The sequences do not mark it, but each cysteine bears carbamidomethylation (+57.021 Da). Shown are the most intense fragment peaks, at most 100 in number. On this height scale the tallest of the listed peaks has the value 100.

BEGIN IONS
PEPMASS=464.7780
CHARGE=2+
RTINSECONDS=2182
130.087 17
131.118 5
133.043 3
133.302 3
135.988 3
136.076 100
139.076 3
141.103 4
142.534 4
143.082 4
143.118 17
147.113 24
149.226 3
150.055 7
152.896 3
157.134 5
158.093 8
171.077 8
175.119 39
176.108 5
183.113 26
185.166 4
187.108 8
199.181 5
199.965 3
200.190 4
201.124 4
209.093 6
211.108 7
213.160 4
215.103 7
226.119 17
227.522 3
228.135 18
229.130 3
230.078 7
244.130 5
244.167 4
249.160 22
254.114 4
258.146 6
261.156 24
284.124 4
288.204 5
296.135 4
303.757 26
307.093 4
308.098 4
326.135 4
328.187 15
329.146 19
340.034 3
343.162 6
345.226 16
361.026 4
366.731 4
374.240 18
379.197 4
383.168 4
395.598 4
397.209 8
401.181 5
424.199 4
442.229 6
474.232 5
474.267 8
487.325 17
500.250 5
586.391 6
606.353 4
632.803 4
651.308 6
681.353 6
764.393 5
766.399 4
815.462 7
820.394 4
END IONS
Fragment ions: y1 +K 147.113; y2 +N 261.156; y3 +L 374.240; y4 +L 487.325; y4++ 244.167; y5 +V 586.391; y7 +ND 815.462; b2 +LN 228.135; b3 +D 343.162; b4 +V 442.229; y1-NH3 130.087; y2-NH3 244.130; b2-NH3 211.108; b3-NH3 326.135; internal-DVL 328.187; internal-NDV 329.146
Sequence: LNDVLLNK (0.99)
Chemical formula: C41H73N11O13; Theoretical neutral mass: 927.5389 Da; Error: +2.7 ppm; Cleavages seen: 7 of 7; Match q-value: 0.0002; Taxon: Equus caballus; Observed mass: 927.541 Da

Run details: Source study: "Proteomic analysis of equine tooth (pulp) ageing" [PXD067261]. Organism(s): Equus caballus. Label-free proteomics of horse cheek tooth dental pulp to characterise protein changes with ageing and dental disease. Teeth came from mature adult, old healthy and diseased (apical infection) horses, with old healthy teeth as age-matched controls for disease. Recorded for this sample: material: dental pulp of cheek tooth; extract: guanidine hydrochloride extract. The sample was digested using trypsin. What were the spectra measured on? Q Exactive HF.